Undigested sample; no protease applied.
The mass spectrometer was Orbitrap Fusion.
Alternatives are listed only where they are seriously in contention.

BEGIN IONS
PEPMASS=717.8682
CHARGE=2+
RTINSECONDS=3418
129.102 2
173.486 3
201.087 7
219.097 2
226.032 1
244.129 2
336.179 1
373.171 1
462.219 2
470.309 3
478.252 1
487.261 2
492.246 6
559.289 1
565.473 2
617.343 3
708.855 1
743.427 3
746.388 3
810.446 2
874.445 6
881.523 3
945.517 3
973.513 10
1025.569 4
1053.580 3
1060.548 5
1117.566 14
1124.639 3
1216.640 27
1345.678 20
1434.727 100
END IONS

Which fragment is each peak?
201.09 is y2-H2O, 219.10 is y2, 244.13 is internal VSG, 373.17 is internal SGVE, 462.22 is y5, 470.31 is b4, 478.25 is b8-H2O^2, 487.26 is b8^2, 559.29 is b10^2, 617.34 is b5, 708.86 is prec-H2O^2, 746.39 is b6, 810.45 is b7-CH4SO, 874.45 is b7, 945.52 is a8, 973.51 is b8, 1060.55 is b9, 1117.57 is b10, 1216.64 is b11, 1345.68 is b12, 1434.73 is prec

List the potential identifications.
RLSLM[+15.9949]EQVSGVEA, 99%

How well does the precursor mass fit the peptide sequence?
Referenced to the computed m/z of 717.8665, the error is +2.4 ppm.